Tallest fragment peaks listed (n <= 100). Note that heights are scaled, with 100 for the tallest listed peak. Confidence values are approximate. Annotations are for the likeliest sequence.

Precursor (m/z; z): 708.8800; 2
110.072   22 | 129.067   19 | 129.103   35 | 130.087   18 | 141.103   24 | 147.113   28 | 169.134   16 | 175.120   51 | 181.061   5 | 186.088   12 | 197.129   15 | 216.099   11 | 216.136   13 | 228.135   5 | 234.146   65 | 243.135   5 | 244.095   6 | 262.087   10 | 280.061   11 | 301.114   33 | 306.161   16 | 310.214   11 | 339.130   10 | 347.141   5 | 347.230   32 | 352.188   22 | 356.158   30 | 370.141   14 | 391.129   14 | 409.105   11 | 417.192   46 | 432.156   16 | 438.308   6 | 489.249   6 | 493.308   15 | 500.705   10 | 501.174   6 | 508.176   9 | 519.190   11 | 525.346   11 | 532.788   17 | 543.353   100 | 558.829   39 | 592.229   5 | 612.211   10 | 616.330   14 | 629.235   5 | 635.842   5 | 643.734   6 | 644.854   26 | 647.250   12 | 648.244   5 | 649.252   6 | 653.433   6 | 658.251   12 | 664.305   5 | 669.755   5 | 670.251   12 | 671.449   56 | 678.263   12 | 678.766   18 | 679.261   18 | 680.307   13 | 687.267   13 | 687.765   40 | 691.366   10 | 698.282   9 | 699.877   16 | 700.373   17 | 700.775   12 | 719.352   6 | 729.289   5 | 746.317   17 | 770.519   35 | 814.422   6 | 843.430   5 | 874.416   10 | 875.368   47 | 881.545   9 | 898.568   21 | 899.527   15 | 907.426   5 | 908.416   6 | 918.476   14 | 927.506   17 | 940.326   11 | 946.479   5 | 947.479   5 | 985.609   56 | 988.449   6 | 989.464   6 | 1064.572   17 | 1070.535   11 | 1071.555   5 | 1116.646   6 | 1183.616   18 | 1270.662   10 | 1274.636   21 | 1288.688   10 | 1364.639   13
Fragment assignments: y5 at 543.35; y2 at 234.15; y9 at 985.61; y6 at 671.45; y10^2 at 558.83; y7 at 770.52; y1-H2O at 129.10; b4 at 301.11; y3 at 347.23; y1 at 147.11; y12^2 at 644.85; y8 at 898.57; b2 at 129.07; y1-NH3 at 130.09; b12 at 1183.62; p-NH3^2 at 700.37; b8 at 746.32; b5 at 432.16; p-H2O^2 at 699.88; internal PV-CO at 169.13; internal PV at 197.13; y9^2 at 493.31; internal GDMS at 391.13; y2-H2O at 216.14; b3 at 186.09; b7 at 647.25; internal PVL at 310.21; internal SQ at 216.10; b11 at 1070.54; y5-H2O at 525.35; b6 at 519.19; y12 at 1288.69; b9 at 874.42; b13 at 1270.66; y8-NH3 at 881.55; internal KPVL at 438.31; b6-H2O at 501.17; y10 at 1116.65; y6-H2O at 653.43; internal AGD at 244.10; y12-H2O^2 at 635.84; internal MSQ at 347.14; b8-NH3 at 729.29; b7-H2O at 629.24; internal QV at 228.14
Call: GAGDMSQVKPVLSK
Probability: 90%
Molecular formula: C60H105N17O20S; Calculated mass: 1415.7442 Da; Precursor error: +0.8 ppm; Observed mass: 1415.745 Da; Residues whose order the peaks leave open: G1-A2, P10-V11

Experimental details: Sample origin: Homo sapiens. Tandem mass spectra were obtained by HCD.